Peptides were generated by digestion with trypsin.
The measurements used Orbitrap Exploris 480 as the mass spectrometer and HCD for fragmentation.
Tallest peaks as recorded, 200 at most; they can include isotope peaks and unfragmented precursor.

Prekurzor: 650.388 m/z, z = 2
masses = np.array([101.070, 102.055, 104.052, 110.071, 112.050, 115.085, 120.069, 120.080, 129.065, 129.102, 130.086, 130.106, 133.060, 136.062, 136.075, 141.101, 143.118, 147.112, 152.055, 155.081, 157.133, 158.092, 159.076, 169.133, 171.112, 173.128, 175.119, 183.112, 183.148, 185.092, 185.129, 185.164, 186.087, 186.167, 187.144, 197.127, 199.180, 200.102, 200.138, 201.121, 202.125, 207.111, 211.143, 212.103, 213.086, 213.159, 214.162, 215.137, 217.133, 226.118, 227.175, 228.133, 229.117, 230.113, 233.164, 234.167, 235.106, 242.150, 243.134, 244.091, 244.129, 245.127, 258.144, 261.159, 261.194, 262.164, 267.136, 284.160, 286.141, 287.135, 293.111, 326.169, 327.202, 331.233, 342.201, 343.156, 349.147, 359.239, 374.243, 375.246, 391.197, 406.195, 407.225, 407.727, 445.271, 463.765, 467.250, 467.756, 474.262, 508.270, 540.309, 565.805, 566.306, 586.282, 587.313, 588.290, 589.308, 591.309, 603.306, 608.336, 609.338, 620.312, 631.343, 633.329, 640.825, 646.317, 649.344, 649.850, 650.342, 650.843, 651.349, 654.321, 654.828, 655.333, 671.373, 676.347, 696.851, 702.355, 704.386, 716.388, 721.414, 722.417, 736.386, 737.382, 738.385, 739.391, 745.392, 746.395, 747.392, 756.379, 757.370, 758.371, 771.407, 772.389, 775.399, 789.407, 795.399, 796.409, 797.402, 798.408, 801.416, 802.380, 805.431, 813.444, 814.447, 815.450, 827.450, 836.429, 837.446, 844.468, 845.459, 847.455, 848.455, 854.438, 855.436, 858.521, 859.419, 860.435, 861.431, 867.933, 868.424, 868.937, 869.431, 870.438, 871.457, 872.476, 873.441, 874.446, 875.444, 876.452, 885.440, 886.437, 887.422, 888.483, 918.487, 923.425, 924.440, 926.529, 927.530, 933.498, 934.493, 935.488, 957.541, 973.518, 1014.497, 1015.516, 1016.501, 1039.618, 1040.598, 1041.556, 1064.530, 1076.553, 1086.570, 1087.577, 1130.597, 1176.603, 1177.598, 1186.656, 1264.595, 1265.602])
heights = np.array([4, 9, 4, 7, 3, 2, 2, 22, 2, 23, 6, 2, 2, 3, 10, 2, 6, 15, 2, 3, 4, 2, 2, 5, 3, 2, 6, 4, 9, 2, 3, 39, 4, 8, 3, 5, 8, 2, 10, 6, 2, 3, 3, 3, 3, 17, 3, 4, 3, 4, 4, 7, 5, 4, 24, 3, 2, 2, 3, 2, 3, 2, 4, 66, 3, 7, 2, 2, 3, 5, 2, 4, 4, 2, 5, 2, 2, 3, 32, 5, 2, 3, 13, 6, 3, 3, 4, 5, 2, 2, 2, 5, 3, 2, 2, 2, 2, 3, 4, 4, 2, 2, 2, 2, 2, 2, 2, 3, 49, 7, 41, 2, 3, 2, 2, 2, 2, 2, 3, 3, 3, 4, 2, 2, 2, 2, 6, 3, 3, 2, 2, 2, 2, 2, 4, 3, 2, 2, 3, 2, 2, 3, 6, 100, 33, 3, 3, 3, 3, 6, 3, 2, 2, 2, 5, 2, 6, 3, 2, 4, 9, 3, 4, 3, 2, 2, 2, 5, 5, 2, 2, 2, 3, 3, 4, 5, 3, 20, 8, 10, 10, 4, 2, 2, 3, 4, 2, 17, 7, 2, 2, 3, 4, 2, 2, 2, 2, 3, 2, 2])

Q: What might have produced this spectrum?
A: IFIIPIEDAIR
Probability: 0.99

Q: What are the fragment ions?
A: 102.06 (imm(E)), 120.08 (imm(F)), 157.13 (internal AI-28), 158.09 (y1-17), 175.12 (y1), 183.15 (internal IP-28), 185.13 (internal AI), 199.18 (internal II-28), 211.14 (internal IP), 215.14 (internal IE-28), 227.18 (internal II), 233.16 (a2), 234.17 (a2 iso1), 243.13 (internal IE), 261.16 (b2), 262.16 (b2 iso1), 359.24 (y3), 374.24 (b3), 375.25 (b3 iso1), 407.23 (y7(2+)), 407.73 (y7(2+) iso1), 463.77 (y8(2+)), 474.26 (y4), 586.28 (y5-17), 603.31 (y5), 716.39 (y6), 813.44 (y7), 814.45 (y7 iso1), 815.45 (y7 iso2), 926.53 (y8), 927.53 (y8 iso1), 1039.62 (y9)